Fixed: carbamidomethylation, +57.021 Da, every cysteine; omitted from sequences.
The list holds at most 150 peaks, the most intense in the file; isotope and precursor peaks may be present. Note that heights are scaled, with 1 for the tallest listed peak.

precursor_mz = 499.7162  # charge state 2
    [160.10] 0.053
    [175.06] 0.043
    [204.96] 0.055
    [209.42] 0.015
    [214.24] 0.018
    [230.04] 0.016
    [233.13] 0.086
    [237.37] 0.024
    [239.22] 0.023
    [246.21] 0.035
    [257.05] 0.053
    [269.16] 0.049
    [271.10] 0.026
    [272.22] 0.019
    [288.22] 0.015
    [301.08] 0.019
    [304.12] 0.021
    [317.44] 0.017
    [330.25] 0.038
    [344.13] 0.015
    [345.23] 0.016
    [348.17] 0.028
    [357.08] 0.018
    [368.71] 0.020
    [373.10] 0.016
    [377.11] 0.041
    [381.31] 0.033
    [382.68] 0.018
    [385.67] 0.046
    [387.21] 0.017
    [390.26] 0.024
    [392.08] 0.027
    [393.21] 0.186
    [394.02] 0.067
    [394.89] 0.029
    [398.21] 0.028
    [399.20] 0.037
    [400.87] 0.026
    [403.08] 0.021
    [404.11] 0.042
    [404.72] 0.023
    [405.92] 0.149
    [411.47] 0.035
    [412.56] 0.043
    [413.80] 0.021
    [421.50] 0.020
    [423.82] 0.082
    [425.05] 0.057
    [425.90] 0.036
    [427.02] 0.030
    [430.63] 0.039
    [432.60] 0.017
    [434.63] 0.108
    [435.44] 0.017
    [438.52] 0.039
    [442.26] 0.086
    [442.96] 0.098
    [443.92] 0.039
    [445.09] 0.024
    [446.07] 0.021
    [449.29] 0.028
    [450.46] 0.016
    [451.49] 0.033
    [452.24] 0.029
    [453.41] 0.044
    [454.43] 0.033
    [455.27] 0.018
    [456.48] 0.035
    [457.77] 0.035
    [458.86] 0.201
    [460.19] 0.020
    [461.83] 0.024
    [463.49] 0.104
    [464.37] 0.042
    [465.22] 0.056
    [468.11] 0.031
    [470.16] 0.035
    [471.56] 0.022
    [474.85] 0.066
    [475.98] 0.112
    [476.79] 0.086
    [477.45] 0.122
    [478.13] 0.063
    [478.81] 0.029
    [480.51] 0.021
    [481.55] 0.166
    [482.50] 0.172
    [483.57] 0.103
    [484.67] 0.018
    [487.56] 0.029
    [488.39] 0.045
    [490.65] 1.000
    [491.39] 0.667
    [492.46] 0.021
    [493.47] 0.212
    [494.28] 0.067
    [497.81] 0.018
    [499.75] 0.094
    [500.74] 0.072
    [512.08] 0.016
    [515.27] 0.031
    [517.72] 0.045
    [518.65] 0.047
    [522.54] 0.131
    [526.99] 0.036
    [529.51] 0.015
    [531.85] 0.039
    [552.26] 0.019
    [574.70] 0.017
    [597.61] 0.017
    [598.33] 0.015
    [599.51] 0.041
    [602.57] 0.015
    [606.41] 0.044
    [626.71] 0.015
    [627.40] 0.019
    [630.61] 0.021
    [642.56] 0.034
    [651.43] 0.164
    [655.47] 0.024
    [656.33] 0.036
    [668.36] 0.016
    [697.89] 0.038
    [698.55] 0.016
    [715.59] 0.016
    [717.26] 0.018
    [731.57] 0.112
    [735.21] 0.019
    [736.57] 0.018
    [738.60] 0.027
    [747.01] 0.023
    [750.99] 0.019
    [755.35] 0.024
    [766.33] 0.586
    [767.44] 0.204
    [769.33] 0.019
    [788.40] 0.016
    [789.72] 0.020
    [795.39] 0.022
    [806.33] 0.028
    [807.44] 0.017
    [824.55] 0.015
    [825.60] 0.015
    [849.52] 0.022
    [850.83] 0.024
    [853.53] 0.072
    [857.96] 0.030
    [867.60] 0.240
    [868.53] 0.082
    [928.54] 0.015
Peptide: MTDEEFAR - 99%
Chemical formula: C41H63N11O16S; Mass error: +0.4 ppm; Intensity explained: 35%; Backbone bonds with an ion: 6 of 7; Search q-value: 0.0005; Stretches of unproven order: A7-R8
Fragment assignments: 233.13 = b2, 246.21 = y2, 330.25 = b3-H2O, 348.17 = b3, 393.21 = y3, 394.02 = y3 13C, 434.63 = y7^2, 477.45 = b4, 490.65 = parent-H2O^2, 522.54 = y4, 606.41 = b5, 651.43 = y5, 766.33 = y6, 767.44 = y6 13C, 806.33 = b7-H2O, 807.44 = b7-H2O 13C, 867.60 = y7, 868.53 = y7 13C

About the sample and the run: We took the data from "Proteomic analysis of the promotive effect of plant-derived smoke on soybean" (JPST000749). Conditions of this sample: organism: Glycine max (soybean). The digesting enzyme was trypsin. The experiment used LTQ Orbitrap as its mass spectrometer. Low-resolution MS/MS; allow 0.5 m/z on fragment masses.